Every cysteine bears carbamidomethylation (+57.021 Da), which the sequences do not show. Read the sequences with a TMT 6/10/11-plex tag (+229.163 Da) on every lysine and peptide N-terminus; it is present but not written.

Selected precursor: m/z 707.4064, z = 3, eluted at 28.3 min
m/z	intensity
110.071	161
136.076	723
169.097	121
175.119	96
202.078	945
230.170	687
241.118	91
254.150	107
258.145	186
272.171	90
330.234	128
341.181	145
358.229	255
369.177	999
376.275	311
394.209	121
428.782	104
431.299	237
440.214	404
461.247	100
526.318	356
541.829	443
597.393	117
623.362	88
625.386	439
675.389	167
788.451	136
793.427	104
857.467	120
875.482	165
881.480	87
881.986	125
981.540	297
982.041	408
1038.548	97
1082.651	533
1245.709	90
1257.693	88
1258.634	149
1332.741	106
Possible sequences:
#1 GAPAVYSYPEVQKPR 90%
Modified residues: only the fixed ones; Molecular formula: C92[13C]8H156N22[15N]2O26; Intensity explained: 50%; Cleavages seen: 9 of 14; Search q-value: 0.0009; Measured neutral mass: 2119.197 Da; Residues the ladder does not order: G1-A2, P3-A4, P9-E10, V11-K13
Fragment assignments:
Y immonium 136.076
internal AP 169.097
y(1) 175.119
intact tag 230.170
y(2) 272.171
a(2) 330.234
b(2) 358.229
y(5)²⁺ 428.782
b(4) 526.318
y(7)²⁺ 541.829
a(5) 597.393
y(8)²⁺ 623.362
b(5) 625.386
b(6) 788.451
b(7)-H2O 857.467
b(7) 875.482
y(13)²⁺ 881.986
b(8) 1038.548
y(7) 1082.651
y(8) 1245.709
y(9) 1332.741

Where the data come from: Organism of origin: Chryseobacterium sp. P567. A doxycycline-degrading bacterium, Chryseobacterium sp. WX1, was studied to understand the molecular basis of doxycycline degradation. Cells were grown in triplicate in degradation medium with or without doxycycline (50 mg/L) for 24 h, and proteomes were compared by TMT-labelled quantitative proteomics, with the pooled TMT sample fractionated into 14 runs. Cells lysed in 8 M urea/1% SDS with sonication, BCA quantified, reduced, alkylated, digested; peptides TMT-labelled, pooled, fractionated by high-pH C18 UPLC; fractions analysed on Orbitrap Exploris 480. Sample details: strain: WX1; material: cells; time: 24 h; medium: doxycycline degradation medium. Digestion was done with trypsin. Tandem mass spectra were obtained on Orbitrap Exploris 480 by means of HCD fragmentation.